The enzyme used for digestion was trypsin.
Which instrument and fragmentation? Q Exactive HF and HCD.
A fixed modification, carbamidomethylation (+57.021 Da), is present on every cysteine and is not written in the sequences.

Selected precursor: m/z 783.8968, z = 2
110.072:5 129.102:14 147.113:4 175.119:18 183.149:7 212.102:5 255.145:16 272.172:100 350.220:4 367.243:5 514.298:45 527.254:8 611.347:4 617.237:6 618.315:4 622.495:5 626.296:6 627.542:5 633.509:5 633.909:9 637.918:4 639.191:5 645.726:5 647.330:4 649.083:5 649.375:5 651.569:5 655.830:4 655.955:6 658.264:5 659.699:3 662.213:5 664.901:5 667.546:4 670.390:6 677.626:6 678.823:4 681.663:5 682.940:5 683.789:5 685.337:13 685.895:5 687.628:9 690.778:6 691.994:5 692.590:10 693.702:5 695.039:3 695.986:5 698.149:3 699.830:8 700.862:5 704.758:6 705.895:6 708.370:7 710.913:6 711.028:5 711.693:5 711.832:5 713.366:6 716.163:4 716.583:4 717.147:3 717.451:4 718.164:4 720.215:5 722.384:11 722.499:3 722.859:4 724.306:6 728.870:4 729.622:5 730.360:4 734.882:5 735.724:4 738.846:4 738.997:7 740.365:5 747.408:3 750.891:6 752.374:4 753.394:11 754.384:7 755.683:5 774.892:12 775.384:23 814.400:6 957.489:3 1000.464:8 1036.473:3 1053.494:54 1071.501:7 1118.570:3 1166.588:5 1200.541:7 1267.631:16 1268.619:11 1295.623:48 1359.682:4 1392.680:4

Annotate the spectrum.
y1 175.119, a2 183.149, y2-17 255.145, y2 272.172, b3-17 350.220, b3 367.243, y4 514.298, b10^2+ 527.254, y12^2+ 678.823, b7 753.394, prec-18^2+ 774.892, prec-17^2+ 775.384, y7 814.400, y9 1000.464, b10-17 1036.473, b10 1053.494, y10 1071.501, b11 1166.588, y11 1200.541, a12 1267.631, b12 1295.623, b13 1392.680

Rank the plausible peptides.
#1 PIREAGEQGDIEPR - 99%